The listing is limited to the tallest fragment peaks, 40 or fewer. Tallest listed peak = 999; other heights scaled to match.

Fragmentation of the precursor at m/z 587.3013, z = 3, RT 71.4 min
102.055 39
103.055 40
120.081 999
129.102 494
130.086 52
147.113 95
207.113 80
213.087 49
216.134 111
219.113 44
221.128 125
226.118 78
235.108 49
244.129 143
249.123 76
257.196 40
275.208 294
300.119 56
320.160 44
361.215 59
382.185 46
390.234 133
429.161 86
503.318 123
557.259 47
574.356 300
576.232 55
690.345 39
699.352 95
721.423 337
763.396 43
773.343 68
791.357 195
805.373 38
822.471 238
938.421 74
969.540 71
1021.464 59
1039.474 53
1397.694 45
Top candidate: FSKPDSEFTFAIDKK, 99%
PTMs: none
Chemical formula: C82H122N18O25
Precursor mass error: -0.4 ppm
Bond coverage: 10 of 14
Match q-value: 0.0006
From protein: Contactin-associated protein-like 2 (Cntnap2, A0A2B4SVV2)
Position in protein: 224-238
Species: Stylophora pistillata
Observed mass: 1758.882 Da
Marked peaks: 147.113 y1, 275.208 y2, 390.234 y3, 503.318 y4, 574.356 y5, 721.423 y6, 361.215 y6^2, 822.471 y7, 969.540 y8, 1397.694 y12, 699.352 y12^2, 763.396 y13^2, 235.108 b2, 791.357 b7, 938.421 b8, 1039.474 b9, 129.102 y1-H2O, 130.086 y1-NH3, 257.196 y2-H2O, 690.345 y12-H2O^2, 773.343 b7-H2O, 1021.464 b9-H2O, 207.113 a2, 213.087 int. PD, 216.134 int. SK, 219.113 int. FA, 221.128 int. FT-CO, 244.129 int. DK, 249.123 int. FT, 300.119 int. PDS, 320.160 int. TFA, 429.161 int. PDSE, 576.232 int. PDSEF, 102.055 immonium E, 120.081 immonium F

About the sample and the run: Taxonomy: Stylophora pistillata. Sample conditions: material: skeleton (cleaned skeletal powder); treatment: BS3 cross-linking; extract: EDTA-soluble skeletal organic matrix. The digestion used trypsin. Spectra from Q Exactive HF.